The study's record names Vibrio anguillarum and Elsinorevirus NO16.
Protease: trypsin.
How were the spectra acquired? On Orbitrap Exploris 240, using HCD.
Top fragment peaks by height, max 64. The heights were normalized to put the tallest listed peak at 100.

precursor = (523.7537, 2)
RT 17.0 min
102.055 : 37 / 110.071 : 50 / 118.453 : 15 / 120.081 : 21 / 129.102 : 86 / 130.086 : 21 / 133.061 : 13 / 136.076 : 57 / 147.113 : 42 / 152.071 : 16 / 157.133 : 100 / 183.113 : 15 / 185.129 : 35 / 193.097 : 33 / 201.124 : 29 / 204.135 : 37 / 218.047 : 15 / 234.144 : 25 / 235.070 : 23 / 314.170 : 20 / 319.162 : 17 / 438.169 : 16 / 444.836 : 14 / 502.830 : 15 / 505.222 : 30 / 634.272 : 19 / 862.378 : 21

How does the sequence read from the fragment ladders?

A neutral mass of 1045.493 Da follows from the precursor at m/z 523.7537 with charge 2+.

y-ion ladder, read starting at the C-terminus, from H2O plus a proton (19.018):
y1 147.113: +128.095 = K
y2 204.135: +57.022 = G
y3 319.162: +115.027 = D
y 505.222: +186.060 = a gap that may be W, or A + D, or E + G (this step gives no order)
y 634.272: +129.050 = E
y 862.378: +228.106 = a gap that may be D + L/I, or E + V, or M + P (this step gives no order)
Going from the last y ion to the whole peptide (MH+): 184.12 = a gap that may be A + L/I (this step gives no order)

b series, read from the N-terminus, beginning at a proton (1.007):
b2 185.129: +184.122 = a gap that may be A + L/I (this step gives no order)
b3 314.170: +129.041 = E

Given the precursor mass, the b ion at 314.170 and the y ion at 634.272 break bonds that are 99.07 apart: V

Sequence with mass gaps: <184.122>EVE<186.060>DGK.

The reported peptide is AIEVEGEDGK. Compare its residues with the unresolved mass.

AI accounts for the 184.122 gap (calc. 184.121).
GE accounts for the 186.060 gap (calc. 186.064).
Whole peptide: calculated 1045.493 Da, measured 1045.493.

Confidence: very strong
Labelled peaks:
| m/z | ion |
|---|---|
| 102.06 | imm E |
| 129.10 | y1-H2O |
| 130.09 | y1-NH3 |
| 147.11 | y1 |
| 157.13 | a2 |
| 185.13 | b2 |
| 204.14 | y2 |
| 314.17 | b3 |
| 319.16 | y3 |
| 505.22 | y5 |
| 634.27 | y6 |
| 862.38 | y8 |